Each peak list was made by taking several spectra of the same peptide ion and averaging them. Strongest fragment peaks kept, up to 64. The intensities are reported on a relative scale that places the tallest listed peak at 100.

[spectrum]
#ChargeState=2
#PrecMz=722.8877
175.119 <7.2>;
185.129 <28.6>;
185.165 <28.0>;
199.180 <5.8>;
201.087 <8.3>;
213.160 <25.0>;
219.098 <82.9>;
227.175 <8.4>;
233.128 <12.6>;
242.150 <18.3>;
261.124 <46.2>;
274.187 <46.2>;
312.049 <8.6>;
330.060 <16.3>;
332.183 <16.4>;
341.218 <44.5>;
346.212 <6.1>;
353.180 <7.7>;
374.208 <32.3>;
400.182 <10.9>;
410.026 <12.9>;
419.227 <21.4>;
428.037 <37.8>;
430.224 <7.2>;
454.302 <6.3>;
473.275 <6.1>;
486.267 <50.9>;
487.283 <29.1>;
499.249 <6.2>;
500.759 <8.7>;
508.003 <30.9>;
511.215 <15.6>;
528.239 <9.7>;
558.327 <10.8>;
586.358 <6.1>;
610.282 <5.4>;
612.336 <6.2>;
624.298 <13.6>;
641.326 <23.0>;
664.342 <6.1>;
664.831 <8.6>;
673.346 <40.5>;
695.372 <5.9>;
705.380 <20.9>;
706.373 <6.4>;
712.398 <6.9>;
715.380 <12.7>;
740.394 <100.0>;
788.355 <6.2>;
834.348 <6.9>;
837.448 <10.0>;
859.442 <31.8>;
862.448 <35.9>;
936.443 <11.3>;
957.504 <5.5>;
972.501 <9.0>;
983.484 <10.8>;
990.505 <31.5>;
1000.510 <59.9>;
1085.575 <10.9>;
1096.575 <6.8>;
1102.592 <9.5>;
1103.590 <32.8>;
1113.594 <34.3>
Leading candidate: VLQADNVPYILAE
Estimated confidence: secure
Mods: none
Chemical formula: C66H105N15O21
Monoisotopic mass: 1443.7609 Da
Matched intensity: 44%
From protein: Glutaminase 1 (glsA1, P77454)
Protein positions: 225-237
Order not fixed by the main ion series: V1-L2, A4-N6, A12-E13
Peak labels: a2 = 185.165; y2-H2O = 201.087; b2 = 213.160; y2 = 219.098; y3 = 332.183; b3 = 341.218; int(PYI) = 374.208; int(ADNV) = 400.182; int(VPYI) = 473.275; int(PYILA) = 558.327; b6-NH3 = 624.298; b6 = 641.326; y6 = 705.380; y6 isotope = 706.373; a7 = 712.398; b7 = 740.394; b8 = 837.448; a9 = 972.501; b9-NH3 = 983.484; b9 = 1000.510; b10-NH3 = 1096.575; b10 = 1113.594

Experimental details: Source organism: Escherichia coli. The experiment used HCD for fragmentation.